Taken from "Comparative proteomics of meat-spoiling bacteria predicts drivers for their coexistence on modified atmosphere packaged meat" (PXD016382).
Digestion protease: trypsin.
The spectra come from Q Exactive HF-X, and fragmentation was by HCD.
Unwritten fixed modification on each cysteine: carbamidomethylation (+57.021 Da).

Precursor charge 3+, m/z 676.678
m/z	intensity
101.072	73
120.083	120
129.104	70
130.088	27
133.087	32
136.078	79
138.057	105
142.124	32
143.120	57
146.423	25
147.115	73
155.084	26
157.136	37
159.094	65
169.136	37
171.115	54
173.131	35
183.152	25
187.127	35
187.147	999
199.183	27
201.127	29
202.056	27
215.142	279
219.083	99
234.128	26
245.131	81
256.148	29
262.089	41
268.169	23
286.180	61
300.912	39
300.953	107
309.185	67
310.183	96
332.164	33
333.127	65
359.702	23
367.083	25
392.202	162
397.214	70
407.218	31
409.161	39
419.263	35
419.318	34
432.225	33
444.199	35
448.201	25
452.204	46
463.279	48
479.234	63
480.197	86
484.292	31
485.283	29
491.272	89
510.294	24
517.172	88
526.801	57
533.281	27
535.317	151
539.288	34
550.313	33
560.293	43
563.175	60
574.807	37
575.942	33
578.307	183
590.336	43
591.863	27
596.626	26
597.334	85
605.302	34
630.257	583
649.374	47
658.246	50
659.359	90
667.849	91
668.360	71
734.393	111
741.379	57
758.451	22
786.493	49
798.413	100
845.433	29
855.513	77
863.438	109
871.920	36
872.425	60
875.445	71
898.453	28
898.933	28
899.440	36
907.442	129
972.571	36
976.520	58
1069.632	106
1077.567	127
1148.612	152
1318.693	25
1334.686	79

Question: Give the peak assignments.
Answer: imm. F = 120.083 | y1-H2O = 129.104 | y1-NH3 = 130.088 | imm. Y = 136.078 | y1 = 147.115 | imm. W = 159.094 | a2 = 187.147 | b2 = 215.142 | b3-H2O = 268.169 | b3 = 286.180 | y2 = 310.183 | AM[Oxidation]N internal = 333.127 | y3 = 397.214 | M[Oxidation]NF internal = 409.161 | y7^2 = 432.225 | NFW internal = 448.201 | AM[Oxidation]NF internal = 480.197 | y4 = 510.294 | y9^2 = 539.288 | y10^2 = 574.807 | y5 = 597.334 | y15^3 = 605.302 | y11^2 = 667.849 | y6 = 734.393 | y12^2 = 741.379 | y13^2 = 798.413 | y7-H2O = 845.433 | y7 = 863.438 | y14^2 = 871.920 | y14^2+i = 872.425 | y15-CH4SO^2 = 875.445 | y15-H2O^2 = 898.453 | y15-NH3^2 = 898.933 | y15-NH3^2+i = 899.440 | y15^2 = 907.442 | y8 = 976.520 | y9 = 1077.567 | y10 = 1148.612 | y11 = 1334.686

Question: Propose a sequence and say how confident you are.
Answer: TLAM[Oxidation]NFWATIEHSLSYK - 99%